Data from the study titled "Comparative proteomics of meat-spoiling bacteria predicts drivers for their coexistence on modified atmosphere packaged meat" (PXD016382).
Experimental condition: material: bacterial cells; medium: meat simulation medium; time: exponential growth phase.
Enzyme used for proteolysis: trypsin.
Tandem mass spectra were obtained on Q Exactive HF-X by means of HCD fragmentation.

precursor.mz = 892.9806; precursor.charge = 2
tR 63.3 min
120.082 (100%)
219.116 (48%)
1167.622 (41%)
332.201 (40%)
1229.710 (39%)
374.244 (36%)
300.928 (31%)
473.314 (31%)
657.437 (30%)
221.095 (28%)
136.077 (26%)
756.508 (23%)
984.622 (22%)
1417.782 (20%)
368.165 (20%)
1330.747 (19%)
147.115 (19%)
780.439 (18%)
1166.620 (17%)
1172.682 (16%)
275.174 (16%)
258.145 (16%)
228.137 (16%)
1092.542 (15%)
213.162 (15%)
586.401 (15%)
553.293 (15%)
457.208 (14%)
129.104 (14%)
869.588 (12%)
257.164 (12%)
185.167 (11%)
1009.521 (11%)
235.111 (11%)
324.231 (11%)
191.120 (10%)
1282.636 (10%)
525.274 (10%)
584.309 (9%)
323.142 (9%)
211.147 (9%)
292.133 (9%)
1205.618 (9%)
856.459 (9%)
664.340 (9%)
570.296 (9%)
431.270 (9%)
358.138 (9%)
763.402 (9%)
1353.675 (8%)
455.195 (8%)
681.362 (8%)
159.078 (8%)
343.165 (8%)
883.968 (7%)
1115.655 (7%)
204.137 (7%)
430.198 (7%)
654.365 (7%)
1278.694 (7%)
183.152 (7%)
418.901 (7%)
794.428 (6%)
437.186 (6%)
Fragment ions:
147.12 y1 +K
275.17 y2 +Q
374.24 y3 +V
473.31 y4 +V
586.40 y5 +L
657.44 y6 +A
756.51 y7 +V
869.59 y8 +I
984.62 y9 +D
1115.66 y10 +M
1172.68 y11 +G
1229.71 y12 +G
1330.75 y13 +T
1417.78 y14 +S
221.10 b2 +YG
368.17 b3 +F
455.20 b4 +S
129.10 y1-H2O
257.16 y2-H2O
258.15 y2-NH3
437.19 b4-H2O
883.97 precursor-H2O++
159.08 internal TG
185.17 internal IV-CO
213.16 internal IV
228.14 internal VQ
235.11 internal FS
292.13 internal GFS
120.08 imm F
136.08 imm Y
Top hit: YGFSTGGMDIVALVVQK 0.99
Calculated mass: 1783.9179 Da
Precursor error: +16.1 ppm
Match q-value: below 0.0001
Protein match: YitT family protein (KII88_01005, A0AB35FX94)
Residues: 135-151